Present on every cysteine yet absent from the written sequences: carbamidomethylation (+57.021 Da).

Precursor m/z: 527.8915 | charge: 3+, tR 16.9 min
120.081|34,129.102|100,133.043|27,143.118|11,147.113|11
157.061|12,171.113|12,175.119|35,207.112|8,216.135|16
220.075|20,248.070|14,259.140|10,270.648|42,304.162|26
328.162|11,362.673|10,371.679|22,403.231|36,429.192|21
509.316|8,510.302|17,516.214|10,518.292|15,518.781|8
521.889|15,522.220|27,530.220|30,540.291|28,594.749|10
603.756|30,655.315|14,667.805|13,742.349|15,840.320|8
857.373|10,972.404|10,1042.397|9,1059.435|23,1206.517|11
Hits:
- CSKFSDDSDHVER - 99%
PTMs: only the fixed ones | Chemical formula: C63H96N20O26S | Calculated monoisotopic mass: 1580.6525 Da | Mass error: +0.1 ppm | Order not shown by the fragments: C1-S2
What each peak is: 270.648 [y4²⁺] | 403.231 [y3] | 175.119 [y1] | 120.081 [imm F] | 530.220 [y9²⁺] | 603.756 [y10²⁺] | 540.291 [y4] | 522.220 [prec-NH3³⁺] | 133.043 [a1] | 304.162 [y2] | 1059.435 [y9] | 371.679 [y6²⁺] | 429.192 [y7²⁺] | 220.075 [a2] | 216.135 [SK internal] | 521.889 [prec-H2O³⁺] | 742.349 [y6] | 655.315 [y5] | 248.070 [b2] | 667.805 [y11²⁺] | 328.162 [y5²⁺] | 972.404 [y8] | 857.373 [y7] | 362.673 [y6-H2O²⁺] | 594.749 [y10-H2O²⁺] | 840.320 [b7]

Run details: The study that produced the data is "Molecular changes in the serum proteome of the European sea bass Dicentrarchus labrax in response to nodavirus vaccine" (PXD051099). The sample was obtained from Dicentrarchus labrax. The sample: material: blood serum. The digest was prepared with trypsin. The mass spectrometer used for acquisition was Orbitrap Exploris 480.